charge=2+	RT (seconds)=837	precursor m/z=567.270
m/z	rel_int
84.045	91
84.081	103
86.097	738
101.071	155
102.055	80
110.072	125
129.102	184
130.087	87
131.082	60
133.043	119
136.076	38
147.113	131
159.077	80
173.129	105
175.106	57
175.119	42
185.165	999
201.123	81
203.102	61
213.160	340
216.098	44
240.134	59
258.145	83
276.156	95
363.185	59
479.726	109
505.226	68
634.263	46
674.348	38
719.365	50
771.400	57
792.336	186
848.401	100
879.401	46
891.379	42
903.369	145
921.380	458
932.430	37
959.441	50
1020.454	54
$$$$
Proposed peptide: LVEGTENDEK
ID confidence: 0.99
Chemical formula: C46H76N12O21; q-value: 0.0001; From protein: Phospholipase B-like (GL50803_00115159, A8BET4); Protein positions: 611-620; Residues whose order the peaks leave open: G4-T5, N7-D8
Peak identities: 84.045: Imm-E-H2O, 84.081: Imm-K-NH3, 86.097: Imm-L/I, 102.055: Imm-E, 129.102: y(1)-H2O, 130.087: y(1)-NH3, 131.082: int(GT-CO), 147.113: y(1), 159.077: int(GT), 185.165: a(2), 213.160: b(2), 258.145: y(2)-H2O, 276.156: y(2), 505.226: y(4), 634.263: y(5), 792.336: y(7), 903.369: y(8)-H2O, 921.380: y(8), 1020.454: y(9)

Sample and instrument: The biological source of the sample is Giardia lamblia ATCC 50803. Proteomic comparison of two UV-mutagenesis-derived, in vitro selected metronidazole-resistant Giardia intestinalis lines (M1, M2) and a spontaneous sensitive revertant (M1NR) with their parental line WB-C6, to find changes underlying metronidazole resistance. Four replicates per line were grown without metronidazole; M1 was also grown with 20 µM metronidazole. Sample conditions: material: trophozoite cells; medium: TYI-S-33; strain: WB-C6; genotype: parental, metronidazole sensitive. Protein cleavage by trypsin. Instrument used: Q Exactive Plus. Fragmentation used: HCD.